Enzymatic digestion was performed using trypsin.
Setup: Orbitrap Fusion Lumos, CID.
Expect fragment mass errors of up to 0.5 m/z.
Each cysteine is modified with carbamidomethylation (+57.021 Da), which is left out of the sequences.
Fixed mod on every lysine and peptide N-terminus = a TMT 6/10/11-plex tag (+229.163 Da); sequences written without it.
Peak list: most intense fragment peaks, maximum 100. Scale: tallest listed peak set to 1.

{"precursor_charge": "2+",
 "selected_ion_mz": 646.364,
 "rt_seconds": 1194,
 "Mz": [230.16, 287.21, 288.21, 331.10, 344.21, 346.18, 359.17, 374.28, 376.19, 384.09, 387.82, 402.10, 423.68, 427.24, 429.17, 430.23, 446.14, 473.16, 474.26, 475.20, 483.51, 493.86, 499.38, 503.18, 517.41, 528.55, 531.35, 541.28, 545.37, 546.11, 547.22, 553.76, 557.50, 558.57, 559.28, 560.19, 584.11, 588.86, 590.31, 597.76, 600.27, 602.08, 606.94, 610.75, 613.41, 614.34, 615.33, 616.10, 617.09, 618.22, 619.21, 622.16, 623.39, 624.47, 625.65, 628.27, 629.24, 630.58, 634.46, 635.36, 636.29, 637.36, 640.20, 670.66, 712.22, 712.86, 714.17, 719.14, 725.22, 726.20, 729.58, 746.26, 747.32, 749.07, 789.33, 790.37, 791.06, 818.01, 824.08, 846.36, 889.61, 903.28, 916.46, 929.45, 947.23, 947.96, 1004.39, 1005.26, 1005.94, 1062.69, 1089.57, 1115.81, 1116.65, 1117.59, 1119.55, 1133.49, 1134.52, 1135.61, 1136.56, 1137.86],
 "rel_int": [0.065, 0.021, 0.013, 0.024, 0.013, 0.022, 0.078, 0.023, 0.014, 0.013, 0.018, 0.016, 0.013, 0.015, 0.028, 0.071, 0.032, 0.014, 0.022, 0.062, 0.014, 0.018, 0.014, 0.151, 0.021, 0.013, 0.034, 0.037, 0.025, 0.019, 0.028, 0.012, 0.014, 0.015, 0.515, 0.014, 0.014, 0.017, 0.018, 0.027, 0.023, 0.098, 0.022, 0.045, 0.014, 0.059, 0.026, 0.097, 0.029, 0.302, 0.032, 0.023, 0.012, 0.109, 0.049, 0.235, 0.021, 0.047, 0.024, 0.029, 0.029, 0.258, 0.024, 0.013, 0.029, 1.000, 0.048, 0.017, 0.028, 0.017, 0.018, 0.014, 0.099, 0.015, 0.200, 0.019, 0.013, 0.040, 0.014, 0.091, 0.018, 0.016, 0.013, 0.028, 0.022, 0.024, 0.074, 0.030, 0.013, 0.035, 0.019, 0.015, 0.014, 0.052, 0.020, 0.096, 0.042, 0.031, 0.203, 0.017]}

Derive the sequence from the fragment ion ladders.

Precursor m/z 646.364 at 2+ works out to 1290.713 Da neutral mass.

y ladder, read from the C-terminal end, beginning with water plus a proton (19.018):
y? 446.14: +427.12 = residues not identified by this step
y? 545.37: +99.23 = V
y? 789.33: +243.96 = possibly D + E, or F + P, or L/I + M, or M(+15.99) + P (order not shown)
The gap from the last y ion to the whole peptide (MH+) is 502.39, which corresponds to possibly C(+57.02) + L/I, or S + W, after taking off the terminal +229.16 (order not shown)

b fragments, read from the N-terminus, starting with one proton (1.007):
b1 287.21: +286.20 = G with the terminal +229.16
b2 374.28: +87.07 = S
b3 503.18: +128.90 = E
b4 600.27: +97.09 = P
b5 747.32: +147.05 = F
b6 846.36: +99.04 = V
b8 1004.39: +158.03 = possibly A + S, or G + T (order not shown)
b9 1117.59: +113.20 = L/I
Taking water and the last b ion from MH+ leaves 156.12 = R

Partial sequence: GSEPFV(158.03 Da)LR. Leu and Ile weigh the same, so both are written L.

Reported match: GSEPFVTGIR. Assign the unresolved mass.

Gap 158.03 -> TG (158.069)
Its calculated mass is 1290.713 Da, and the precursor gives 1290.713.

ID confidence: confident
Assignments: parent-H2O++ 637.36, y7 789.33, b3 503.18, b5 747.32, b6 846.36, b8 1004.39, a3 475.20, b9 1117.59, y4 446.14, b8 isotope 1005.26, y4-NH3 429.17, b7-H2O 929.45, y5 545.37, b2 374.28, b4 600.27, a2 346.18, b1 287.21, y7 isotope 790.37